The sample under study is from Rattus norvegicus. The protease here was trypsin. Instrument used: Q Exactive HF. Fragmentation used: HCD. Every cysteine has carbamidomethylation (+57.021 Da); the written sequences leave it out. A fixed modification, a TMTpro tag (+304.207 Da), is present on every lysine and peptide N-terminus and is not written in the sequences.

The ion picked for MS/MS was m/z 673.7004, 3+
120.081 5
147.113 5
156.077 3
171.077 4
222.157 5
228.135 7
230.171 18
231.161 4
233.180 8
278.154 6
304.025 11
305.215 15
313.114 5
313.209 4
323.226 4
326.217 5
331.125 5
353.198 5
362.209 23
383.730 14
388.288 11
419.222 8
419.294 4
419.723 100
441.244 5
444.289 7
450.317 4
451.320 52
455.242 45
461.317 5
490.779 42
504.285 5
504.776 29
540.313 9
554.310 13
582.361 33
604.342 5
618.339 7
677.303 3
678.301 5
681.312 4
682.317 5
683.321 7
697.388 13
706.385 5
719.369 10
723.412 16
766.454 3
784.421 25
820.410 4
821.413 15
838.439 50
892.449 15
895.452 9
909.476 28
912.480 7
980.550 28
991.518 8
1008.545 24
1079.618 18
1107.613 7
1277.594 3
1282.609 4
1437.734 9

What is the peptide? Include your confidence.
#1 RFDDAVVQSDMK [confident, 99%]

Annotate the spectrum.
120.081 -> Imm-F; 228.135 -> internal-VQ; 231.161 -> b1++; 305.215 -> cleaved tag; 313.114 -> internal-QSD-H2O; 331.125 -> internal-QSD; 362.209 -> b3++; 419.723 -> b4++; 451.320 -> y1; 455.242 -> b5++; 461.317 -> b1; 504.776 -> b6++; 554.310 -> b7++; 582.361 -> y2; 618.339 -> b8++; 697.388 -> y3; 706.385 -> b3-NH3; 719.369 -> b10++; 723.412 -> b3; 784.421 -> y4; 821.413 -> b4-NH3; 838.439 -> b4; 892.449 -> b5-NH3; 895.452 -> y5-NH3; 909.476 -> b5; 912.480 -> y5; 980.550 -> a6; 991.518 -> b6-NH3; 1008.545 -> b6; 1079.618 -> a7; 1107.613 -> b7; 1437.734 -> b10

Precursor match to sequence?
The expected m/z is 673.6990, making the error +2.1 ppm.

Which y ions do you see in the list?
y1, y2, y3, y4 and y5.

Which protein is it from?
Heat shock cognate 71 kDa protein (Hspa8, P63018), residues 77 to 88; the same sequence is also encoded elsewhere (other genes: 4).

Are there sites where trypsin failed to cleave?
Cleavage was missed after R1, for a total of 1.